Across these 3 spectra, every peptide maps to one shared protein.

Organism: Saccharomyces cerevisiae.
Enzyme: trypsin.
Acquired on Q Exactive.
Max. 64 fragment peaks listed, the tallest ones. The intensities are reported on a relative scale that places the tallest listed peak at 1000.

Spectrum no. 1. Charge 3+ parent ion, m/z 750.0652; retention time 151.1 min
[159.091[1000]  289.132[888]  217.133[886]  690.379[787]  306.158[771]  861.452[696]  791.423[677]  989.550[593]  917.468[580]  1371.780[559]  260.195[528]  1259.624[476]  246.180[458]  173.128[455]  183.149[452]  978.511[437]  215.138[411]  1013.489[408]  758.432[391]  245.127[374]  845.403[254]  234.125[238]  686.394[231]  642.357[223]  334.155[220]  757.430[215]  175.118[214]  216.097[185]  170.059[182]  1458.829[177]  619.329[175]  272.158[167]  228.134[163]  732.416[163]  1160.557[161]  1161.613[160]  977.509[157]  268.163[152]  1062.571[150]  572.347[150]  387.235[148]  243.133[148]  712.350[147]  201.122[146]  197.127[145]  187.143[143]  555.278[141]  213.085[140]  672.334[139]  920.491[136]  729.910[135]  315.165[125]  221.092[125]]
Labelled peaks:
mz,ion
260.195,y2 +LK
619.329,y5 +ETE
732.416,y6 +I
861.452,y7 +E
989.550,y8 +K
917.468,y15++
268.163,b3 +LGP
1013.489,b9
1160.557,b10 +F
1259.624,b11 +V
Leading candidate: LGPFPKDEEFVKEIETELK
Match probability: 0.99

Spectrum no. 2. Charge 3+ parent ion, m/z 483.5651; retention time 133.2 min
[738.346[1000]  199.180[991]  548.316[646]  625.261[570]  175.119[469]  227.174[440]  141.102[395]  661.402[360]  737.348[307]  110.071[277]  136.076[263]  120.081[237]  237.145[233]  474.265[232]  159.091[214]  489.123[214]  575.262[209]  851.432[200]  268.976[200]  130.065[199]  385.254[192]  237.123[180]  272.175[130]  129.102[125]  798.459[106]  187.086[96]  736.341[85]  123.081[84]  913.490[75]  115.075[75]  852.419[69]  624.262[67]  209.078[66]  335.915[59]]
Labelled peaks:
mz,ion
175.119,y1 +R
385.254,y3 +PL
548.316,y4 +Y
661.402,y5 +I
798.459,y6 +H
913.490,y7 +D
575.262,y9++ +SC(+45.99)
272.175,a2
489.123,int(SC(+45.99)DH)
110.071,immonium H
136.076,immonium Y
159.091,immonium W
Leading candidate: LWSC(+45.99)DHIYPLR
Match probability: 0.99

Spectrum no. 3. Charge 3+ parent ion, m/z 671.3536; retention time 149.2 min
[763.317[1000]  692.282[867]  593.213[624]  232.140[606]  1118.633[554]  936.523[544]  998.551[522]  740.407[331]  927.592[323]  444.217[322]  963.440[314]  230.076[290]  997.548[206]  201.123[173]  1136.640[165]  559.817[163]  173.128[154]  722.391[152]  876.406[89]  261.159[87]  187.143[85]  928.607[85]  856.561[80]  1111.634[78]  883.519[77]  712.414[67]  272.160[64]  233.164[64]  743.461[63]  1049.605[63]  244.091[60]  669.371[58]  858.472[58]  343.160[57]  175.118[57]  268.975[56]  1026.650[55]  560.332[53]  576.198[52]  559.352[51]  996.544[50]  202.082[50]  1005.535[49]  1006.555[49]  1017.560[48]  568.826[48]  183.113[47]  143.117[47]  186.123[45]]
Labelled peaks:
mz,ion
175.118,y1 +R
232.140,y2 +G
444.217,y4 +PD
593.213,y5 +C(+45.99)
692.282,y6 +V
763.317,y7 +A
876.406,y8 +I
963.440,y9 +S
261.159,b2 +LF
669.371,b6
740.407,b7 +A
936.523,b9 +PV
1049.605,b10 +I
1136.640,b11 +S
568.826,b11++
576.198,y5-NH3
722.391,b7-H2O
1118.633,b11-H2O
559.817,b11-H2O++
233.164,a2
712.414,a7
173.128,int(IS-CO)
183.113,int(IS-H2O)
201.123,int(IS)
272.160,int(SIA)
Leading candidate: LFLGHTAPVISIAVC(+45.99)PDGR
Match probability: 0.99

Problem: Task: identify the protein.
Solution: SAGA complex/transcription factor TFIID complex subunit TAF5 (TAF5, P38129).

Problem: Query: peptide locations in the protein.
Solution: LGPFPKDEEFVKEIETELK (319-337), LWSCDHIYPLR (593-603), LFLGHTAPVISIAVCPDGR (646-664).

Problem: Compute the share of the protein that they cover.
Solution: The coverage comes to 49 of 798 residues, or 6%.